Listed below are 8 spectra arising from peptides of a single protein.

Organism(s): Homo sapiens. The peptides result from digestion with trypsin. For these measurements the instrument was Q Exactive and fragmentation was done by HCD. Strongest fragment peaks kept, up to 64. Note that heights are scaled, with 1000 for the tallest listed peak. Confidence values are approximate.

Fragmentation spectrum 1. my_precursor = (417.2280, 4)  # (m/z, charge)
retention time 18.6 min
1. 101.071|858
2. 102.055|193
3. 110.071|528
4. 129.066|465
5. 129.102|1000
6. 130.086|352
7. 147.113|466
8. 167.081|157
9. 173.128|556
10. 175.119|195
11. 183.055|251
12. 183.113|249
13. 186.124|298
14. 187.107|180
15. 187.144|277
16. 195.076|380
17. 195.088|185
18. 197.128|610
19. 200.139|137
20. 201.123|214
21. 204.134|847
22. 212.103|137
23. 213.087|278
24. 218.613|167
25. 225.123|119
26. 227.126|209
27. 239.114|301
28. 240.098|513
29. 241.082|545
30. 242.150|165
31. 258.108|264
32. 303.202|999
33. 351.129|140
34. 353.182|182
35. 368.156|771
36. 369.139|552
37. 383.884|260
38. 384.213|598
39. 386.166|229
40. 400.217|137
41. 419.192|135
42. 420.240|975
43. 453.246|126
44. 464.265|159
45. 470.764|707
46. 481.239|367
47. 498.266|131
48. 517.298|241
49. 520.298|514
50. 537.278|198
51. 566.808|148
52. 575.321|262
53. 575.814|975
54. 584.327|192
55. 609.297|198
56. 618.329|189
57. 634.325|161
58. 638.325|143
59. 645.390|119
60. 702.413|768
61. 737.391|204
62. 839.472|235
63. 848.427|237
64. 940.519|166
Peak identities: 147.113 -> y1 | 204.134 -> y2 | 303.202 -> y3 | 517.298 -> y5 | 645.390 -> y6 | 702.413 -> y7 | 839.472 -> y8 | 420.240 -> y8(2+) | 940.519 -> y9 | 470.764 -> y9(2+) | 520.298 -> y10(2+) | 584.327 -> y11(2+) | 258.108 -> b2 | 386.166 -> b3 | 129.102 -> y1-18 | 130.086 -> y1-17 | 186.124 -> y2-18 | 187.107 -> y2-17 | 400.217 -> y4-18 | 575.321 -> y11-18(2+) | 575.814 -> y11-17(2+) | 240.098 -> b2-18 | 241.082 -> b2-17 | 368.156 -> b3-18 | 369.139 -> b3-17 | 481.239 -> b4-18 | 609.297 -> b5-18 | 101.071 -> a1 | 173.128 -> internal VT-28 | 183.113 -> internal VT-18 | 195.088 -> internal HG | 201.123 -> internal VT | 239.114 -> internal TH | 242.150 -> internal QI | 102.055 -> immonium E | 110.071 -> immonium H
First choice: QEQIQVTHGKVDVGK
Assignment confidence: 99%

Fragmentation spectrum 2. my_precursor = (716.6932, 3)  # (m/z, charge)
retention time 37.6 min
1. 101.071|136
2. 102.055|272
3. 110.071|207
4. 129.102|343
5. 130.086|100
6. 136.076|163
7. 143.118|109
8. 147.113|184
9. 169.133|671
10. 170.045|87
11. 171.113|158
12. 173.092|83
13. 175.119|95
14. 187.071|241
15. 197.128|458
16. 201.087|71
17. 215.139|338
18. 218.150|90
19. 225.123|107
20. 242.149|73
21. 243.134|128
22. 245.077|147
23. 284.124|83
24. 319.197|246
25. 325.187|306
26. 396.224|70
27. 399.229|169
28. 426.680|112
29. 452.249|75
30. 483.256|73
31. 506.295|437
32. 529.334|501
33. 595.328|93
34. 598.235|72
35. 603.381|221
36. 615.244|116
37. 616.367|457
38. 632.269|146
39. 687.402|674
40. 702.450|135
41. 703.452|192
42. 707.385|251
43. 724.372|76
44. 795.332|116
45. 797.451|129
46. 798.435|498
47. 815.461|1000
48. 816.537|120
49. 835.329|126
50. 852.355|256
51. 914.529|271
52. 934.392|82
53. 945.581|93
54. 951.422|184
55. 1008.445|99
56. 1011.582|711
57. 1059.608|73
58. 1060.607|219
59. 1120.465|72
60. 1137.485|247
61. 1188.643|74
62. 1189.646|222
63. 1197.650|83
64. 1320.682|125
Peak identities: 147.113 -> y1 | 218.150 -> y2 | 319.197 -> y3 | 529.334 -> y5 | 616.367 -> y6 | 687.402 -> y7 | 815.461 -> y8 | 914.529 -> y9 | 1011.582 -> y10 | 506.295 -> y10(2+) | 1197.650 -> y12 | 171.113 -> b2 | 242.149 -> b3 | 632.269 -> b6 | 795.332 -> b7 | 852.355 -> b8 | 951.422 -> b9 | 1008.445 -> b10 | 1137.485 -> b11 | 129.102 -> y1-18 | 130.086 -> y1-17 | 797.451 -> y8-18 | 798.435 -> y8-17 | 399.229 -> y8-18(2+) | 615.244 -> b6-17 | 835.329 -> b8-17 | 934.392 -> b9-17 | 1120.465 -> b11-17 | 143.118 -> a2 | 169.133 -> internal PV-28 | 173.092 -> internal TA | 187.071 -> internal GE | 197.128 -> internal PV | 201.087 -> internal AE | 215.139 -> internal IT | 284.124 -> internal GEP | 325.187 -> internal PVQ | 396.224 -> internal PVQA | 483.256 -> internal PVQAS | 101.071 -> immonium Q | 102.055 -> immonium E | 136.076 -> immonium Y
First choice: VAAENM(ox)YGVGEPVQASPITAK
Assignment confidence: 99%

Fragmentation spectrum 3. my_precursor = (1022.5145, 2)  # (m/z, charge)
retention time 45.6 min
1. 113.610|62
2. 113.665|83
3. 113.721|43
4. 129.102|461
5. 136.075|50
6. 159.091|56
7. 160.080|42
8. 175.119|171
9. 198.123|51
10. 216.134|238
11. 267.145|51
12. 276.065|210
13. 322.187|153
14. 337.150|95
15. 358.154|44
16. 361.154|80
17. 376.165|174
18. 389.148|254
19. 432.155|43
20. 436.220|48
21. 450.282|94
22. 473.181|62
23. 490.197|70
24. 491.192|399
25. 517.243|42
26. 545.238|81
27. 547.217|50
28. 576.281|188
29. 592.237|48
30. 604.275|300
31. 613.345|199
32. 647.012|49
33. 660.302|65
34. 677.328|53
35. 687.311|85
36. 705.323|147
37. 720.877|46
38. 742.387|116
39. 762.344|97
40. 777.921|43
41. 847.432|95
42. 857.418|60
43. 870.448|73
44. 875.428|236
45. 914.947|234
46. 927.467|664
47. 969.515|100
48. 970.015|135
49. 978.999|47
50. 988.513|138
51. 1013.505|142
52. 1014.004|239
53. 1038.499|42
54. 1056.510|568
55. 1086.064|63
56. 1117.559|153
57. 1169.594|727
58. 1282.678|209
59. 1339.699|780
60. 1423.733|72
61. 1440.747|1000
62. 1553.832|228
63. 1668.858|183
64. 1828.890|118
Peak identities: 175.119 -> y1 | 322.187 -> y2 | 450.282 -> y3 | 613.345 -> y4 | 742.387 -> y5 | 870.448 -> y6 | 927.467 -> y7 | 1056.510 -> y8 | 1169.594 -> y9 | 1282.678 -> y10 | 1339.699 -> y11 | 1440.747 -> y12 | 720.877 -> y12(2+) | 1553.832 -> y13 | 1668.858 -> y14 | 1828.890 -> y15 | 914.947 -> y15(2+) | 978.999 -> y16(2+) | 216.134 -> b2 | 376.165 -> b3 | 491.192 -> b4 | 604.275 -> b5 | 705.323 -> b6 | 762.344 -> b7 | 875.428 -> b8 | 988.513 -> b9 | 1117.559 -> b10 | 1038.499 -> y8-18 | 1423.733 -> y12-17 | 198.123 -> b2-18 | 358.154 -> b3-18 | 473.181 -> b4-18 | 687.311 -> b6-18 | 857.418 -> b8-18 | 576.281 -> a5 | 677.328 -> a6 | 847.432 -> a8 | 1013.505 -> precursor-18(2+) | 1014.004 -> precursor-17(2+) | 276.065 -> internal C(cam)D | 389.148 -> internal C(cam)DI | 490.197 -> internal C(cam)DIT | 517.243 -> internal KC(cam)DI | 136.075 -> immonium Y
First choice: SKC(cam)DITGLLEGQEYKFR
Assignment confidence: 99%

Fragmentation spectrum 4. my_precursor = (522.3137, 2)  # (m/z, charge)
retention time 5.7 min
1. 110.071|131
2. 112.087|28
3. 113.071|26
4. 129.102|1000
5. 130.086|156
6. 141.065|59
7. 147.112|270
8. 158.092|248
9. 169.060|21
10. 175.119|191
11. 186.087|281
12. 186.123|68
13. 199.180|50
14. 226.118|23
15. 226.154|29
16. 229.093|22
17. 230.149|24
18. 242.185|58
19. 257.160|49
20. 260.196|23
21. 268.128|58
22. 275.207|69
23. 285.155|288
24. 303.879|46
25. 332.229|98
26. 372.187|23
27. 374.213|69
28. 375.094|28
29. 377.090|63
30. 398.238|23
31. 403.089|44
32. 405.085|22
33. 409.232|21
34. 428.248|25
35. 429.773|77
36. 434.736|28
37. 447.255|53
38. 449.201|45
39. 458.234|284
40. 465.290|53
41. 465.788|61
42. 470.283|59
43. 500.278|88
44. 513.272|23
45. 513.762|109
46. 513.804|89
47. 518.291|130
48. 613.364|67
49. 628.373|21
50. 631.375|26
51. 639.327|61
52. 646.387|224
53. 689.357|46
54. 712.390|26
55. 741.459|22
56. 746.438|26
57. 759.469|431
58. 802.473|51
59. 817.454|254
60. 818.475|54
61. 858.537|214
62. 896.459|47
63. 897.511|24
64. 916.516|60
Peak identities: 147.112 -> y1 | 275.207 -> y2 | 332.229 -> y3 | 447.255 -> y4 | 518.291 -> y5 | 646.387 -> y6 | 759.469 -> y7 | 858.537 -> y8 | 429.773 -> y8(2+) | 465.290 -> y9(2+) | 186.087 -> b2 | 285.155 -> b3 | 398.238 -> b4 | 712.390 -> b7 | 897.511 -> b9 | 129.102 -> y1-18 | 130.086 -> y1-17 | 500.278 -> y5-18 | 628.373 -> y6-18 | 741.459 -> y7-18 | 169.060 -> b2-17 | 268.128 -> b3-17 | 158.092 -> a2 | 257.160 -> a3 | 513.804 -> precursor-17(2+) | 186.123 -> internal GK | 242.185 -> internal IK | 372.187 -> internal KADG | 428.248 -> internal IKAD | 465.788 -> y9(2+) isotope
First choice: NAVIKADGKK
Assignment confidence: 99%

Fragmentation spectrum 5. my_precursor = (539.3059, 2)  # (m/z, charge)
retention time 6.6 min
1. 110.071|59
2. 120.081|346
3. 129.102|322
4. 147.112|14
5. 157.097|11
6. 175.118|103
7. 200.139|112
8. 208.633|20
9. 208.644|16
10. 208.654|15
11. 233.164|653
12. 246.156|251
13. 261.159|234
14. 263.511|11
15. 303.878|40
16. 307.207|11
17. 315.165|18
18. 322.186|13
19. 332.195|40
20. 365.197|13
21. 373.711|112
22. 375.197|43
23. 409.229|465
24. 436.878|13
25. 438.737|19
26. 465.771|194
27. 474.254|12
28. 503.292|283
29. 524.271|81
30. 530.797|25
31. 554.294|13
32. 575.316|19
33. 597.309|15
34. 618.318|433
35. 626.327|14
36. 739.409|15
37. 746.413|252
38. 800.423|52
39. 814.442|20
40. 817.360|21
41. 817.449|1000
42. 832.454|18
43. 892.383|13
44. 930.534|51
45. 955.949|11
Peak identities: 175.118 -> y1 | 246.156 -> y2 | 375.197 -> y3 | 503.292 -> y4 | 618.318 -> y5 | 746.413 -> y6 | 373.711 -> y6(2+) | 817.449 -> y7 | 409.229 -> y7(2+) | 930.534 -> y8 | 465.771 -> y8(2+) | 261.159 -> b2 | 332.195 -> b3 | 575.316 -> b5 | 832.454 -> b7 | 365.197 -> y6-17(2+) | 800.423 -> y7-17 | 814.442 -> b7-18 | 233.164 -> a2 | 530.797 -> precursor-17(2+) | 200.139 -> internal AK | 315.165 -> internal AKD | 120.081 -> immonium F
First choice: FIAKDKEAR
Assignment confidence: 99%

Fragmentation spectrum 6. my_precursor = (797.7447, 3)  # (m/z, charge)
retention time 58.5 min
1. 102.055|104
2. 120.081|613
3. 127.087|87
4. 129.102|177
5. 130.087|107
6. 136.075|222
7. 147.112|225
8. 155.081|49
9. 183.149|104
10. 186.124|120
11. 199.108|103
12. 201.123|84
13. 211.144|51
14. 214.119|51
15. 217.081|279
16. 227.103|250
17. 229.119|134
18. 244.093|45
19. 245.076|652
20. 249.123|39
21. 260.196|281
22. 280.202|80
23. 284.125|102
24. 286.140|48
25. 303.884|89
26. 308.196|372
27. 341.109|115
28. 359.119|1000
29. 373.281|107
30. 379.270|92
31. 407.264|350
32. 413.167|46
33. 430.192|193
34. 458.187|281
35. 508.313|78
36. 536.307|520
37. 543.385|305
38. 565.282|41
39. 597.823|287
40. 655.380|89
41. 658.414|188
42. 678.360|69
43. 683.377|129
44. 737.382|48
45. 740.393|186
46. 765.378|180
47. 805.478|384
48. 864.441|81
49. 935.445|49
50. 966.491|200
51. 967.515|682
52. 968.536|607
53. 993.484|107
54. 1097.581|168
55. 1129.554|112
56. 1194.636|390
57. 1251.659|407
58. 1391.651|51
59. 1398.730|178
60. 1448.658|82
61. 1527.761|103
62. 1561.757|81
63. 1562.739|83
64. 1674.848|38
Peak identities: 147.112 -> y1 | 260.196 -> y2 | 373.281 -> y3 | 543.385 -> y5 | 658.414 -> y6 | 805.478 -> y7 | 968.536 -> y8 | 1097.581 -> y9 | 1194.636 -> y10 | 597.823 -> y10(2+) | 1251.659 -> y11 | 1398.730 -> y12 | 1527.761 -> y13 | 967.515 -> y17(2+) | 245.076 -> b2 | 359.119 -> b3 | 458.187 -> b4 | 765.378 -> b7 | 864.441 -> b8 | 993.484 -> b9 | 129.102 -> y1-18 | 130.087 -> y1-17 | 341.109 -> b3-18 | 217.081 -> a2 | 430.192 -> a4 | 737.382 -> a7 | 127.087 -> internal GP-28 | 155.081 -> internal GP | 183.149 -> internal PI-28 | 186.124 -> internal NV-28 | 199.108 -> internal PE-28 | 201.123 -> internal VE-28 | 211.144 -> internal PI | 214.119 -> internal NV | 227.103 -> internal PE | 229.119 -> internal VE | 244.093 -> internal EN | 284.125 -> internal GPE | 286.140 -> internal DGL | 308.196 -> internal PPI | 407.264 -> internal VPPI | 536.307 -> internal PPIVE | 683.377 -> internal PPIVEF | 102.055 -> immonium E | 120.081 -> immonium F | 136.075 -> immonium Y
First choice: DENVPPIVEFGPEYFDGLIIK
Assignment confidence: 99%

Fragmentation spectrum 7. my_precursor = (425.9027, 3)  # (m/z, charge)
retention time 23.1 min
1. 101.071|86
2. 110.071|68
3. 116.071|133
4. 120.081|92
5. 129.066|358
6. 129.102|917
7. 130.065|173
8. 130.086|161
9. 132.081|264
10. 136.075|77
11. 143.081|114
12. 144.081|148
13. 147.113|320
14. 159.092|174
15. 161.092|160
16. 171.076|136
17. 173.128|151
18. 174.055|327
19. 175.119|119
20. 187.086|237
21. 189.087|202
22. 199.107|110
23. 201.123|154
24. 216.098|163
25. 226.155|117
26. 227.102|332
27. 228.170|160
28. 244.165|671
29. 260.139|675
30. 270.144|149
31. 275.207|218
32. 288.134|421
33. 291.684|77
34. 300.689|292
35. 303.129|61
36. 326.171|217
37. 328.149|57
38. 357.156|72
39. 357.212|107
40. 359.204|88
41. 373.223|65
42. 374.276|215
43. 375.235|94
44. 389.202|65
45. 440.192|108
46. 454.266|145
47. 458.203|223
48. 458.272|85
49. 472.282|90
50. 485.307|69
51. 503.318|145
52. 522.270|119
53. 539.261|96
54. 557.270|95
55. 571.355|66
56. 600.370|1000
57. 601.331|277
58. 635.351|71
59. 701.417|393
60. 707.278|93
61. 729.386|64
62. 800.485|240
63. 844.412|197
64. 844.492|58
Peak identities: 147.113 -> y1 | 275.207 -> y2 | 374.276 -> y3 | 503.318 -> y4 | 600.370 -> y5 | 300.689 -> y5(2+) | 701.417 -> y6 | 800.485 -> y7 | 288.134 -> b2 | 129.102 -> y1-18 | 130.086 -> y1-17 | 485.307 -> y4-18 | 291.684 -> y5-18(2+) | 357.156 -> b3-18 | 458.203 -> b4-18 | 557.270 -> b5-18 | 260.139 -> a2 | 326.171 -> internal PEV | 328.149 -> internal TPE | 357.212 -> internal EVK | 389.202 -> internal STVT | 454.266 -> internal PEVK | 159.092 -> immonium W
First choice: TWSTVTPEVKK
Assignment confidence: 99%

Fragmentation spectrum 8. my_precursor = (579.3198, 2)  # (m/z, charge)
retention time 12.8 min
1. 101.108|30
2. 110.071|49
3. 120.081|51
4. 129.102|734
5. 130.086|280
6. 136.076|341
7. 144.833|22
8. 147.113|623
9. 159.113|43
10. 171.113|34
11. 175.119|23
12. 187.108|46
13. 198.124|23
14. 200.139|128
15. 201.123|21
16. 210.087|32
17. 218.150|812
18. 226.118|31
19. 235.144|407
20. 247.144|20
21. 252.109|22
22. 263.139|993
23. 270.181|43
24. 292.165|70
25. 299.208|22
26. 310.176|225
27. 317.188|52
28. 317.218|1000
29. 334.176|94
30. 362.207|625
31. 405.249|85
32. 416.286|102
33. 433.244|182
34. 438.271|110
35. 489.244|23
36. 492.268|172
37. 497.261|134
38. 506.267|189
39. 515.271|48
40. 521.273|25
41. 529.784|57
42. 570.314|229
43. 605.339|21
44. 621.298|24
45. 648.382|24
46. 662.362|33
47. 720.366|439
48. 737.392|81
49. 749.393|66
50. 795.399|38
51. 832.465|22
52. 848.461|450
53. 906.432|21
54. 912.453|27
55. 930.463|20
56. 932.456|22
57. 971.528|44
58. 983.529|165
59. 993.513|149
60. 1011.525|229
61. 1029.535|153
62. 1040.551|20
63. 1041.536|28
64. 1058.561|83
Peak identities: 147.113 -> y1 | 310.176 -> y2 | 438.271 -> y3 | 971.528 -> y7 | 1058.561 -> y8 | 529.784 -> y8(2+) | 187.108 -> b2 | 506.267 -> b4 | 605.339 -> b5 | 720.366 -> b6 | 848.461 -> b7 | 1011.525 -> b8 | 129.102 -> y1-18 | 130.086 -> y1-17 | 292.165 -> y2-18 | 1040.551 -> y8-18 | 1041.536 -> y8-17 | 521.273 -> y8-17(2+) | 489.244 -> b4-17 | 993.513 -> b8-18 | 497.261 -> b8-18(2+) | 159.113 -> a2 | 983.529 -> a8 | 570.314 -> precursor-18(2+) | 101.108 -> immonium K | 136.076 -> immonium Y
First choice: VSYRVDKYK
Assignment confidence: 99%

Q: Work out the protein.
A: Titin (TTN, Q8WZ42).